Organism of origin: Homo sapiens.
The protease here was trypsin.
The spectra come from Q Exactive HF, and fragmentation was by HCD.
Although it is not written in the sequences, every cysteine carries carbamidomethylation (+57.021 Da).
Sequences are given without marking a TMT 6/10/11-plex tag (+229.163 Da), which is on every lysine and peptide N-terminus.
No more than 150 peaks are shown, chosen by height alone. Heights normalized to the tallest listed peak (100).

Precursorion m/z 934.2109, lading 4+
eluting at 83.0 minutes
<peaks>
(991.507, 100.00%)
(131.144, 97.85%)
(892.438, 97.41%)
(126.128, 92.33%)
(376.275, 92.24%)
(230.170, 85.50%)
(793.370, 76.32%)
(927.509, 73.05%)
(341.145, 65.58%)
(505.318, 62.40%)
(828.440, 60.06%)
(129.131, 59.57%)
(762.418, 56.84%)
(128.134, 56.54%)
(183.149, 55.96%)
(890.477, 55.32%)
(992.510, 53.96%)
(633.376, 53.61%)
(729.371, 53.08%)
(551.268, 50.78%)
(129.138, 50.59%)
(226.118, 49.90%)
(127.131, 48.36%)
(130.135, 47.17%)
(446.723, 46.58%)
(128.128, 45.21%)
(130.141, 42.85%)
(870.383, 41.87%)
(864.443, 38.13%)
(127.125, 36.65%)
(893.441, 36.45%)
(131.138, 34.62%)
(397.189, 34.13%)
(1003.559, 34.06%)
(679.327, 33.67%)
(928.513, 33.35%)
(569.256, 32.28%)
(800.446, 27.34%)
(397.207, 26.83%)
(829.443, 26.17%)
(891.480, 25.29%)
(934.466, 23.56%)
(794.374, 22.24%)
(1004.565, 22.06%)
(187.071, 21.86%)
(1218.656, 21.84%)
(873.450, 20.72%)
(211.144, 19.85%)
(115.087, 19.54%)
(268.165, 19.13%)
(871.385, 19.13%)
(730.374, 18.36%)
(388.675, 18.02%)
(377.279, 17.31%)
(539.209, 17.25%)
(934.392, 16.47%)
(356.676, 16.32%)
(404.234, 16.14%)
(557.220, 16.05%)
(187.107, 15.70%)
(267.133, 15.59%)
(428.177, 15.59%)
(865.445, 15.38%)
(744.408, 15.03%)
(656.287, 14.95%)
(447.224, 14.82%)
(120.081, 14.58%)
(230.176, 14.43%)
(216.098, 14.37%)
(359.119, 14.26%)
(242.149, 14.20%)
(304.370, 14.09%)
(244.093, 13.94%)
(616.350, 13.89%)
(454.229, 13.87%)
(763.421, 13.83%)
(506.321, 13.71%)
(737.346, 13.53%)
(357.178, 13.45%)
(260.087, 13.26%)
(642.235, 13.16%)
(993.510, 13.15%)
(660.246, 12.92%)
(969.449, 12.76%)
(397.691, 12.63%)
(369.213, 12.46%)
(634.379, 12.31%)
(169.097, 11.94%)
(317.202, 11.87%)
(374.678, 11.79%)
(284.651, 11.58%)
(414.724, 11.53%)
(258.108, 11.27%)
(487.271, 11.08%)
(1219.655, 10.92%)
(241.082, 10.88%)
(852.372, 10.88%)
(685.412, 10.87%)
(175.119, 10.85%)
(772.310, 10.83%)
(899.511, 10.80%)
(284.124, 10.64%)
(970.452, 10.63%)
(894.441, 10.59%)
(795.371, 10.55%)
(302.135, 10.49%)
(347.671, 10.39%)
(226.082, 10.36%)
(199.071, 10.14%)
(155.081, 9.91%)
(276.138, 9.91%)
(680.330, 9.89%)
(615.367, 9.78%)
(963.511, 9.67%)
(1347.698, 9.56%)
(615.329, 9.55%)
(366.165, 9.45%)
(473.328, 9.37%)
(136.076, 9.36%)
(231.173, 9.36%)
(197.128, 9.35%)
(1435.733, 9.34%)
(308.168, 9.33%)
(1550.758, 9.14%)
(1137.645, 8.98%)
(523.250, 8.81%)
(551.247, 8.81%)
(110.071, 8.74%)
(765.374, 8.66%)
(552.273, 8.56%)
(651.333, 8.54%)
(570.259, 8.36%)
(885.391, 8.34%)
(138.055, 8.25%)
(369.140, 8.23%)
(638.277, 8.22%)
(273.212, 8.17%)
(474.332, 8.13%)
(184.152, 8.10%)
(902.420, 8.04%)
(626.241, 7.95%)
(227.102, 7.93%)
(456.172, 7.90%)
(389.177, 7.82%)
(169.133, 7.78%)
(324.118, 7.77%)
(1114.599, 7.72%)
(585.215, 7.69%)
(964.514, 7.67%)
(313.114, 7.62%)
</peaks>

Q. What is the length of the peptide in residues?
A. 30 amino acid residues.

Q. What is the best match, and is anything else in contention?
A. {"SSM(ox)QNVVPIGEGDSVDVPQDSESQLQEQEK": "99%"}

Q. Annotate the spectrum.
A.
* 376.275 = y1
* 505.318 = y2
* 633.376 = y3
* 762.418 = y4
* 890.477 = y5
* 1003.559 = y6
* 1218.656 = y8
* 1347.698 = y9
* 317.202 = b1
* 404.234 = b2
* 551.268 = b3
* 679.327 = b4
* 793.370 = b5
* 892.438 = b6
* 991.507 = b7
* 615.367 = y3-H2O
* 616.350 = y3-NH3
* 744.408 = y4-H2O
* 873.450 = y5-NH3
* 1114.599 = y7-NH3
* 487.271 = b3-CH4SO
* 615.329 = b4-CH4SO
* 729.371 = b5-CH4SO
* 828.440 = b6-CH4SO
* 927.509 = b7-CH4SO
* 1137.645 = b9-CH4SO
* 651.333 = a4
* 765.374 = a5
* 864.443 = a6
* 963.511 = a7
* 226.082 = GEG-H2O internal
* 244.093 = GEG internal
* 260.087 = GDS internal
* 268.165 = PIG internal
* 284.124 = DSV-H2O internal
* 302.135 = DSV internal
* 341.145 = PQD internal
* 357.178 = IGEG internal
* 359.119 = GEGD internal
* 397.207 = PIGE internal
* 428.177 = PQDS internal
* 454.229 = PIGEG internal
* 557.220 = PQDSE internal
* 569.256 = PIGEGD internal
* 230.170 = intact tag
* 126.128 = tag reporter
* 127.125 = tag reporter
* 127.131 = tag reporter
* 128.128 = tag reporter
* 128.134 = tag reporter
* 129.131 = tag reporter
* 129.138 = tag reporter
* 130.135 = tag reporter
* 130.141 = tag reporter
* 131.138 = tag reporter
* 131.144 = tag reporter
* 231.173 = intact tag iso1
* 377.279 = y1 iso1
* 506.321 = y2 iso1
* 552.273 = b3 iso1
* 570.259 = PIGEGD internal iso1
* 634.379 = y3 iso1
* 680.330 = b4 iso1
* 730.374 = b5-CH4SO iso1
* 763.421 = y4 iso1
* 794.374 = b5 iso1
* 795.371 = b5 iso2
* 829.443 = b6-CH4SO iso1
* 865.445 = a6 iso1
* 891.480 = y5 iso1
* 893.441 = b6 iso1
* 894.441 = b6 iso2
* 928.513 = b7-CH4SO iso1
* 964.514 = a7 iso1
* 992.510 = b7 iso1
* 993.510 = b7 iso2
* 1004.565 = y6 iso1
* 1219.655 = y8 iso1

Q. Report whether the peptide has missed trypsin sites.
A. Missed cleavages: none.

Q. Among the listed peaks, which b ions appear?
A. b1, b2, b3, b4, b5, b6 and b7.